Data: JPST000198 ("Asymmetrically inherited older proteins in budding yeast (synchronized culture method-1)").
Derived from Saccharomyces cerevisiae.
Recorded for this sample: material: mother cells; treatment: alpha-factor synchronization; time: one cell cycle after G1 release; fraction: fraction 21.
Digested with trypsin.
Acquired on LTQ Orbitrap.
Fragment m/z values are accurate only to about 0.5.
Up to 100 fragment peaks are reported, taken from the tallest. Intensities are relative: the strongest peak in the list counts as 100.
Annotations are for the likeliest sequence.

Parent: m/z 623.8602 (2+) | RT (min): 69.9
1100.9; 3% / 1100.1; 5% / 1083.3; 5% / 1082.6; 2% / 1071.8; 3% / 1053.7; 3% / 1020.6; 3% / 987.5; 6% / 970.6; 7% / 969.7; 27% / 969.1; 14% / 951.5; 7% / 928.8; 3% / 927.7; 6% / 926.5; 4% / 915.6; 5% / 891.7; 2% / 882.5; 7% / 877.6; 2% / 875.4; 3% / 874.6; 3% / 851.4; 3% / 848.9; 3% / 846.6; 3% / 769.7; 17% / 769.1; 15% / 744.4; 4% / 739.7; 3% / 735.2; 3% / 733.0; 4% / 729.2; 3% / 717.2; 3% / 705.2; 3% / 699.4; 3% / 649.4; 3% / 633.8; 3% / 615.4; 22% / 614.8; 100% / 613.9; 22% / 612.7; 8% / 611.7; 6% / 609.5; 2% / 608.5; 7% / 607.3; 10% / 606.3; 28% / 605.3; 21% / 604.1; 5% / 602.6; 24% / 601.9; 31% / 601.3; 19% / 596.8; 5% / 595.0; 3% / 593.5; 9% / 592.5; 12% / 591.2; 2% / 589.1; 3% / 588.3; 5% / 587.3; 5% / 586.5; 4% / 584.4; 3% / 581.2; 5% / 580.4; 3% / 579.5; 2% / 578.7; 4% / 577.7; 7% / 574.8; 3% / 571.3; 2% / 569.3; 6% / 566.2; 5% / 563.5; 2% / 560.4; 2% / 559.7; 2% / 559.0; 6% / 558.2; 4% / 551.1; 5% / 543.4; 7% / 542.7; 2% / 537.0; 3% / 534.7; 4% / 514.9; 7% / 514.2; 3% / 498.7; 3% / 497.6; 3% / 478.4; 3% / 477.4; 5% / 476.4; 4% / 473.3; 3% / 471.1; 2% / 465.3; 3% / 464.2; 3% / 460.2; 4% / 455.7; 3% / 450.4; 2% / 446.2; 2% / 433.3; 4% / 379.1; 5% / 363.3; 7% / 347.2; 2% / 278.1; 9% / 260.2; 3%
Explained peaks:
- 379.1: y3 +LIK[+6.0201]
- 606.3: y5 +QV
- 882.5: y7 +IY
- 969.7: y8 +S
- 278.1: b2 +YN
- 951.5: y8-H2O
- 851.4: b7-NH3
- 614.8: precursor-H2O++
- 607.3: y5 iso1
- 970.6: y8 iso1
Top candidate: YNSIYQVLIK[+6.0201], 99%
Modified residues: a heavy SILAC label on K10 | Theoretical neutral mass: 1245.7065 Da | Precursor mass error: -0.5 ppm | Share of listed intensity explained: 29% | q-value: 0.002 | Protein match: Nucleolar pre-ribosomal-associated protein 1 (URB1, P34241)